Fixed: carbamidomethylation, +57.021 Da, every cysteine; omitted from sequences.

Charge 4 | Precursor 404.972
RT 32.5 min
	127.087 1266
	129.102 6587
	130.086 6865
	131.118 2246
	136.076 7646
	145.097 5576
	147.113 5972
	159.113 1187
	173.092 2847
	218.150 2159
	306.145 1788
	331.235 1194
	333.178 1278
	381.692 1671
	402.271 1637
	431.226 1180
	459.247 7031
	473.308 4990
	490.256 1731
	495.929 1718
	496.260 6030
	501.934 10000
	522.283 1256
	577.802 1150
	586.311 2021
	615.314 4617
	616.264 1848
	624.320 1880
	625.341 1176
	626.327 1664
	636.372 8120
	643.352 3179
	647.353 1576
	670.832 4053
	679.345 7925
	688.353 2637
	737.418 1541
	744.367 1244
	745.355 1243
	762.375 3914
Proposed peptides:
1) IQSRLASVSARDADK (fairly confident)
Mods: none
Protein: Gamma-tubulin complex component 3 homolog isoform X1 (LOC113492718, A0A7E5VCX4)
Order not fixed by the main ion series: S3-S7, S9-D12, A13-D14
Assigned peaks: {"129.102": "y1-18", "130.086": "y1-17", "147.113": "y1", "333.178": "y3", "381.692": "y7^2", "431.226": "y8^2", "459.247": "y13^3", "501.934": "y14^3", "744.367": "y7-18", "745.355": "y7-17", "762.375": "y7"}

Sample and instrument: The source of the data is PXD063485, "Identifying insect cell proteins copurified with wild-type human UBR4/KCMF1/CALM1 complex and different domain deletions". Source organism: Trichoplusia ni. The sample: strain: High Five cells; material: purified recombinant human UBR4/KCMF1/CALM1 complex with copurified insect proteins; extract: HisTrap affinity and size-exclusion purification. Digestion of the proteins employed trypsin. The instrument was Orbitrap Exploris 480, and the fragmentation method was HCD.